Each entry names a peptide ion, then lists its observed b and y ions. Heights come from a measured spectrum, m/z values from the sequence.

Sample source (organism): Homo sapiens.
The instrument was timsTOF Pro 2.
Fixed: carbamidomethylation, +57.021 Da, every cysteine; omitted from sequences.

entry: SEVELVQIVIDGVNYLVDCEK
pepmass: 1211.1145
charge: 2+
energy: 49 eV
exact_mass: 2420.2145
masses: [551.213, 558.277, 657.345, 763.365, 785.404, 898.488, 926.429, 997.556, 1110.641, 1196.562, 1311.589]
heights: [100, 19, 31, 13, 38, 31, 32, 30, 43, 56, 35]
assignment: ["y4", "b5", "b6", "y6", "b7", "b8", "y7", "b9", "b10", "y10", "y11"]

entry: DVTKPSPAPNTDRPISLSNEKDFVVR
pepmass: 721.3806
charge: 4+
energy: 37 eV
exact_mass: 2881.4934
masses: [382.227, 520.324, 541.298, 628.330, 635.351, 690.349, 725.383, 796.420, 830.462, 887.976, 893.473, 938.992, 996.013, 1044.048, 1060.535, 1079.566, 1128.093, 1220.135, 1406.764]
heights: [38, 18, 27, 40, 77, 34, 9, 8, 9, 31, 31, 100, 32, 17, 17, 56, 50, 19, 8]
assignment: ["y6^2", "y4", "b5", "b6", "y5", "b13^2", "b7", "b8", "y14^2", "y15^2", "b9", "b18^2", "b19^2", "y18^2", "b20^2", "y19^2", "y20^2", "y22^2", "y12"]

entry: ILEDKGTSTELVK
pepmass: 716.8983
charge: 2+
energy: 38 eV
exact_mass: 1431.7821
masses: [359.265, 471.245, 656.361, 676.388, 757.409, 834.457, 962.552, 1074.531, 1206.621]
heights: [58, 77, 100, 18, 21, 89, 96, 44, 75]
assignment: ["y3", "b4", "b6", "y6", "b7", "y8", "y9", "b10", "y11"]

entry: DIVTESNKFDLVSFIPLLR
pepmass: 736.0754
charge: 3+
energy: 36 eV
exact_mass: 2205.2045
masses: [288.203, 444.227, 498.340, 558.277, 575.275, 611.424, 724.437, 758.492, 781.459, 845.524, 887.447, 889.496, 944.593, 989.554, 1016.554, 1172.704, 1262.626, 1361.695, 1448.727, 1561.910]
heights: [24, 21, 100, 20, 28, 35, 34, 29, 9, 46, 31, 57, 36, 30, 56, 10, 11, 19, 44, 9]
assignment: ["y2", "b8^2", "y4", "b5", "b10^2", "y5", "y12^2", "y6", "y13^2", "y7", "b8", "y15^2", "y8", "y17^2", "b18^2", "y10", "b11", "b12", "b13", "y13"]

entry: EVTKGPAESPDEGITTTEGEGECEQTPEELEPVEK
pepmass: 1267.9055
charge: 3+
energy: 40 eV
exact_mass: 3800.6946
masses: [276.155, 472.277, 1069.541, 1107.998, 1111.527]
heights: [14, 32, 85, 30, 100]
assignment: ["y2", "y4", "y9", "b22^2", "b11"]

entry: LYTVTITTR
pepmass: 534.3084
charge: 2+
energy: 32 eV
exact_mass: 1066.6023
masses: [277.155, 377.214, 378.202, 490.298, 591.346, 690.414, 691.403, 791.462, 792.450, 954.525]
heights: [23, 24, 25, 17, 100, 54, 14, 63, 28, 37]
assignment: ["b2", "y3", "b3", "y4", "y5", "y6", "b6", "y7", "b7", "y8"]